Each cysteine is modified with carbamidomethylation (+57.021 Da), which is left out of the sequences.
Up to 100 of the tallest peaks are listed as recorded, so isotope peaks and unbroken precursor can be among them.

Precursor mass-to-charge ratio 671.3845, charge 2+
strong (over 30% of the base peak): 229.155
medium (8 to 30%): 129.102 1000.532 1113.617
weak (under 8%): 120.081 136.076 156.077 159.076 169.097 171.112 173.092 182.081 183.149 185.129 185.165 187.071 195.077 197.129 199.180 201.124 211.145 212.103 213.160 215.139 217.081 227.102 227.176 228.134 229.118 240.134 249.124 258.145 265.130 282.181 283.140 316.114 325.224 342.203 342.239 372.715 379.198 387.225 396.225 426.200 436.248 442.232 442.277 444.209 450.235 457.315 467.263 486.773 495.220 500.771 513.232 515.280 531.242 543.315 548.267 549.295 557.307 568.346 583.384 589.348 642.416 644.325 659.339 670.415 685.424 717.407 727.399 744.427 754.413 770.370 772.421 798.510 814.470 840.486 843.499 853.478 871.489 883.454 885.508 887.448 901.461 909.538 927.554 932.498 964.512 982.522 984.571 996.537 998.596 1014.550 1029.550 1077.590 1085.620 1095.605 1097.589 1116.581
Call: DAEKSKIVEIPL (99%)
Modified residues: none; Calculated monoisotopic mass: 1340.7551 Da; Share of listed intensity explained: 60%; Bonds covered: 9 of 11; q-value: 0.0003; Protein match: Ribosome-binding protein 1 (tcc-1, Q9GRZ9); Taxon: Caenorhabditis elegans; Residues whose order the peaks leave open: D1-A2, P11-L12
Assignments: 229.155 [y2+], 1113.617 [b10+], 1000.532 [b9+], 754.413 [b7-H2O+], 187.071 [b2+], 772.421 [b7+], 159.076 [a2+], 659.339 [b6+], 1095.605 [b10-H2O+], 531.242 [b5+], 316.114 [b3+], 240.134 [internal EK-H2O], 871.489 [b8+], 229.118 [internal VE], 982.522 [b9-H2O+], 342.203 [internal IVE], 444.209 [b4+], 1085.620 [a10+], 201.124 [internal VE-CO], 213.160 [internal IV], 185.165 [internal IV-CO], 258.145 [internal EK], 853.478 [b8-H2O+], 500.771 [b9++], 513.232 [b5-H2O+], 744.427 [a7+], 557.307 [b10++], 342.239 [y3+], 211.145 [y2-H2O+], 843.499 [a8+], 426.200 [b4-H2O+], 436.248 [b8++], 457.315 [internal KSKI]

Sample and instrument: The sample was taken from Caenorhabditis elegans. Cleavage enzyme: chymotrypsin.